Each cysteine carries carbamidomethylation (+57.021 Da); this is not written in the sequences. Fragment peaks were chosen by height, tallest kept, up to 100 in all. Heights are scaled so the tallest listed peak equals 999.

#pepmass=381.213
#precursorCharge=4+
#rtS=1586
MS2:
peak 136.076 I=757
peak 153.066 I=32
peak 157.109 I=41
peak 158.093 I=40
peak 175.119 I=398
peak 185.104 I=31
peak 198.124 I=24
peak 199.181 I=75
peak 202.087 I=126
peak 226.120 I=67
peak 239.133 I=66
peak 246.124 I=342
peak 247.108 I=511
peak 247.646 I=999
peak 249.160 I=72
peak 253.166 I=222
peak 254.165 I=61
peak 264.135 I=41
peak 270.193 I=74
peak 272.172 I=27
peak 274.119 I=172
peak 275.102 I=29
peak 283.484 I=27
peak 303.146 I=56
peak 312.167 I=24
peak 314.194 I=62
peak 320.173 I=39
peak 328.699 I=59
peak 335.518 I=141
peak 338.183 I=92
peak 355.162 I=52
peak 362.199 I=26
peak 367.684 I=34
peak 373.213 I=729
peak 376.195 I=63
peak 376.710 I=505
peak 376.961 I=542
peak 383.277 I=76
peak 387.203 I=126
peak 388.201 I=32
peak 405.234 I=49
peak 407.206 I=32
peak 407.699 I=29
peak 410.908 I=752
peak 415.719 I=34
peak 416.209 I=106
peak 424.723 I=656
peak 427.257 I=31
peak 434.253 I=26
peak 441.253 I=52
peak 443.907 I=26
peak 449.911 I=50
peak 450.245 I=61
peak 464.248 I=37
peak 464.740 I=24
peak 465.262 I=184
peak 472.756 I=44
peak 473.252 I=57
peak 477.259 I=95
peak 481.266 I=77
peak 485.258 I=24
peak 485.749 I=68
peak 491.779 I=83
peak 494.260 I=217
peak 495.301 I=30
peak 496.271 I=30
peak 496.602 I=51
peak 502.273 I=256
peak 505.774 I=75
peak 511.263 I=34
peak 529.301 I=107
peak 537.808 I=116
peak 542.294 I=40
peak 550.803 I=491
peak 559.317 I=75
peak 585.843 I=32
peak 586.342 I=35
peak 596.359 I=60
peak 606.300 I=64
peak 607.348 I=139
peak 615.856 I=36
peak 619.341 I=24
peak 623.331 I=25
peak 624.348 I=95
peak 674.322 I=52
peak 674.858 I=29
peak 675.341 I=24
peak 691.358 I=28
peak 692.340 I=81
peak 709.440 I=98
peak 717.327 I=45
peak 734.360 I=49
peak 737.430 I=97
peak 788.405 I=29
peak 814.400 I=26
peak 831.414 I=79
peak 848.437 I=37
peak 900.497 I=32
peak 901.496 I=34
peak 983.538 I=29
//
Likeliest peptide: QYLLRPQEYRR [99%]
Modified residues: none | Calculated monoisotopic mass: 1520.8212 Da | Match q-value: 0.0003 | Source protein: Gamma-crystallin C (CRYGC, P07315) | Position in protein: 143-153 | Species: Homo sapiens | Measured neutral mass: 1520.823 Da
Peak assignments: {"y1": 175.119, "y3++": 247.646, "y4": 623.331, "y4++": 312.167, "y5++": 376.195, "y6": 848.437, "y6++": 424.723, "y6+++": 283.484, "y7+++": 335.518, "y8++": 559.317, "y8+++": 373.213, "y9++": 615.856, "y9+++": 410.908, "y10+++": 465.262, "b10+++": 449.911, "y1-H2O": 157.109, "y1-NH3": 158.093, "y2-NH3": 314.194, "y3-NH3": 477.259, "y3-NH3++": 239.133, "y4-NH3": 606.300, "y5-NH3": 734.360, "y5-NH3++": 367.684, "y6-NH3": 831.414, "y6-H2O++": 415.719, "y6-NH3++": 416.209, "y7-NH3++": 494.260, "y8-NH3++": 550.803, "y9-NH3++": 607.348, "b2-H2O": 274.119, "b2-NH3": 275.102, "b3-H2O": 387.203, "b5-H2O++": 328.699, "b7-H2O++": 441.253, "b8-H2O++": 505.774, "a2": 264.135, "precursor-H2O++++": 376.710, "int(PQ-CO)": 198.124, "int(PQ)": 226.120, "int(LR)": 270.193, "int(YR)": 320.173, "int(PQE)": 355.162, "int(LLR)": 383.277, "int(LRPQ)": 495.301, "int(RPQE)": 511.263, "int(PQEYR)": 674.322, "imm(Y)": 136.076, "precursor-H2O++++ M+1": 376.961, "b10+++ M+1": 450.245}

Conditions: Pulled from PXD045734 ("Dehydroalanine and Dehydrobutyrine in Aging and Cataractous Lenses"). The biological source of the sample is Homo sapiens. Experimental condition: material: lens fiber cells; extract: urea-soluble fraction. Proteolysis: trypsin. Instrument used: Q Exactive. Fragmentation used: HCD.